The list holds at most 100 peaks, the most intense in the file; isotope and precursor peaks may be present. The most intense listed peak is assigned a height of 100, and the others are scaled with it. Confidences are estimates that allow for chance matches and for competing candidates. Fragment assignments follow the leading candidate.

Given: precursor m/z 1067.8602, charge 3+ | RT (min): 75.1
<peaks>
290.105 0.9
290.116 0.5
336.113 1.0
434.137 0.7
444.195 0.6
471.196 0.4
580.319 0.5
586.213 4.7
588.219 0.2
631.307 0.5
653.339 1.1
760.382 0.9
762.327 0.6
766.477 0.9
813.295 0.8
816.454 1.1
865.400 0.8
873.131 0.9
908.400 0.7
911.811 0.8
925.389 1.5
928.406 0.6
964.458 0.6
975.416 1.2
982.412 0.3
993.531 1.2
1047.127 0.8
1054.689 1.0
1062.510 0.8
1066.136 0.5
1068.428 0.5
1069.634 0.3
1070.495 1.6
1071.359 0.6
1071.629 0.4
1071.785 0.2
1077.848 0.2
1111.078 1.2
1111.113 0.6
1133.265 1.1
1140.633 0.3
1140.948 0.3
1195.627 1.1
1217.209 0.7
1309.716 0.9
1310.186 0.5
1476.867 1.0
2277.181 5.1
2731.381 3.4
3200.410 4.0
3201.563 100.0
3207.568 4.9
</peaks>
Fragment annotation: 993.531 y18^2; 2277.181 y21 +GSF; 1195.627 y22^2 +I; 2731.381 y25 +DPE; 471.196 b4; 586.213 b5 +D; 925.389 b8 +PEI; 982.412 b9 +G; 290.116 b3-18; 3201.563 parent
Interpretation: YSGYDPEIGSFNQNVLLSGIDNGRYPVAR
Estimated probability: 60%
Close rivals: none found
Precursor neutral mass: 3200.559 Da

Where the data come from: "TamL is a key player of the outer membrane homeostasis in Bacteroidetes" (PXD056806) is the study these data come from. In terms of species, the sample is from Flavobacterium johnsoniae. Conditions of this sample: medium: CYE medium. Digestion was done with trypsin. Measurements were performed with timsTOF Pro as the instrument.